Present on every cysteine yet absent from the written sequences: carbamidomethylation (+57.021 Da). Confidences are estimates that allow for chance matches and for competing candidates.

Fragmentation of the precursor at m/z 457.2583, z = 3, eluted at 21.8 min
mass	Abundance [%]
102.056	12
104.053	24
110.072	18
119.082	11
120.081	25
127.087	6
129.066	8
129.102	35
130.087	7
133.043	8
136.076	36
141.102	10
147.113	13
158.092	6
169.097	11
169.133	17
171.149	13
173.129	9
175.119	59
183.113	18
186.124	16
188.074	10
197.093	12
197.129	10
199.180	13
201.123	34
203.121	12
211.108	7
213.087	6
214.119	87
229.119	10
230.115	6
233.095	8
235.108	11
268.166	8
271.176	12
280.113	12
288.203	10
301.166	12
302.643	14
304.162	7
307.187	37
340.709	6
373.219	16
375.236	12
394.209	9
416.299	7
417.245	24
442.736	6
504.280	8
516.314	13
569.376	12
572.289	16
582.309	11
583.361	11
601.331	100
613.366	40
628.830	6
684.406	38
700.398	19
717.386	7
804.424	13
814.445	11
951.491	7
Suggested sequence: KREFEPPIPTR
ID confidence: fairly high
PTMs: none; Chemical formula: C62H100N18O17; Calculated mass: 1368.7514 Da; Precursor mass error: +1.2 ppm; Share of listed intensity explained: 14%; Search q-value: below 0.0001; Source protein: Proteasome 26s subunit subunit 4 atpase (EmuJ_001101900, A0A068YFB3); Position in protein: 19-29; Taxon: Echinococcus multilocularis; Precursor neutral mass: 1368.753 Da
Peak assignments: imm(E) 102.056; imm(F) 120.081; y1-NH3 158.092; y1 175.119; y6++ 340.709; y3 373.219; b6++ 394.209; b7++ 442.736; y5 583.361

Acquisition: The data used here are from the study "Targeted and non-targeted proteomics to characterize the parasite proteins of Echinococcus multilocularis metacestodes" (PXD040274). Sample source (organism): Echinococcus multilocularis. The proteins were cleaved with trypsin. Note that fragmentation was by HCD.